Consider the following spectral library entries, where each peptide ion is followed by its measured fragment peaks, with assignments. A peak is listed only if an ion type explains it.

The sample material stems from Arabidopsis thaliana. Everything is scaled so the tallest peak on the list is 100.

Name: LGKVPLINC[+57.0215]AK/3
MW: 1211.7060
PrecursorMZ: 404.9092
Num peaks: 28
84.081 11 immonium K-17
86.097 100 immonium L/I
129.102 23 y(1)-18
130.086 4 y(1)-17
147.113 9 y(1)
183.149 7 PL-28 internal
186.123 17 GK internal
211.144 4 PL internal
218.149 5 y(2)
248.167 3 b(5)^2
275.080 5 NC[+57.0215] internal
285.191 9 GKV internal
299.207 4 b(3)
346.118 3 NC[+57.0215]A internal
378.180 8 y(3)
380.265 5 b(4)-18
388.163 3 INC[+57.0215] internal
398.275 11 b(4)
408.226 3 y(7)^2
467.334 3 a(5)
475.196 6 y(4)-17
492.222 24 y(4)
495.328 7 b(5)
580.416 3 a(6)
605.306 16 y(5)
608.412 11 b(6)
718.392 3 y(6)
815.443 17 y(7)
ID confidence: 99%

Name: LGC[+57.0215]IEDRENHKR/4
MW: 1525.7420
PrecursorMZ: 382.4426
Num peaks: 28
110.071 7 immonium H
133.043 10 immonium C(cam)
143.118 7 a(2)
158.093 3 y(1)-17
171.113 7 b(2)
175.119 38 y(1)
190.064 15 GC[+57.0215]-28 internal
215.139 3 IE-28 internal
218.059 40 GC[+57.0215] internal
220.640 3 y(3)^2
243.134 2 IE internal
277.661 2 y(4)^2
303.214 8 y(2)
331.143 5 b(3)
399.543 5 y(9)^3
411.723 2 y(6)-17^2
420.234 13 y(6)^2
440.275 5 y(3)
452.885 11 y(10)^3
469.236 6 y(7)-17^2
471.892 10 y(11)^3
477.747 18 y(7)^2
533.263 12 y(8)-18^2
533.758 13 y(8)-17^2
542.268 70 y(8)^2
589.808 5 y(9)-18^2
590.298 16 y(9)-17^2
598.810 100 y(9)^2
ID confidence: 99%

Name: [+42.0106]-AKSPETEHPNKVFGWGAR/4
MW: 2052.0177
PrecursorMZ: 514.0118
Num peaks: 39
157.097 13 SP-28 internal
159.091 11 immonium W
175.118 13 y(1)
185.091 10 SP internal
199.107 13 PE-28 internal
212.102 11 PN internal
227.102 11 PE internal
235.119 5 HP internal
236.619 6 y(4)-17^2
242.149 7 b(2)
303.177 32 y(3)
311.170 23 b(3)-18
314.134 5 SPE internal
329.181 19 b(3)
340.198 12 PNK internal
368.156 7 TEH internal
439.265 10 PNKV internal
485.751 5 y(17)^4
489.256 24 y(4)
517.778 6 y(9)^2
538.247 8 b(5)-17
546.278 88 y(5)
575.621 27 y(15)^3
594.250 12 PETEH internal
604.632 14 y(16)^3
631.312 5 b(11)^2
634.833 8 y(11)^2
693.345 100 y(6)
749.879 11 y(13)^2
750.381 13 y(13)^2+i
767.359 5 b(7)-18
792.412 29 y(7)
805.390 6 y(14)-18^2
805.897 7 y(14)-18^2+i
814.404 17 y(14)^2
862.933 9 y(15)^2
920.505 9 y(8)
1034.553 5 y(9)
1131.602 17 y(10)
ID confidence: 98%

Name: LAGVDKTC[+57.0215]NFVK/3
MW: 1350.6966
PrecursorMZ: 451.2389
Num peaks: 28
120.081 36 immonium F
129.102 100 y(1)-18
130.086 26 y(1)-17
147.113 39 y(1)
157.097 12 GV internal
157.133 80 a(2)
185.128 31 b(2)
228.134 5 AGV internal
244.129 14 DK internal
246.180 11 y(2)
272.124 5 GVD internal
343.161 4 AGVD internal
422.146 4 C[+57.0215]NF internal
440.224 4 y(7)-17^2
448.733 5 y(7)^2
497.239 5 y(8)-18^2
506.249 13 y(8)^2
523.197 4 TC[+57.0215]NF internal
555.784 6 y(9)^2
575.286 3 y(10)-18^2
584.294 29 y(10)^2
610.806 4 y(11)-18^2
619.812 35 y(11)^2
667.324 9 y(5)
750.361 3 y(6)-18
768.371 30 y(6)
896.463 11 y(7)
1011.491 20 y(8)
ID confidence: 99%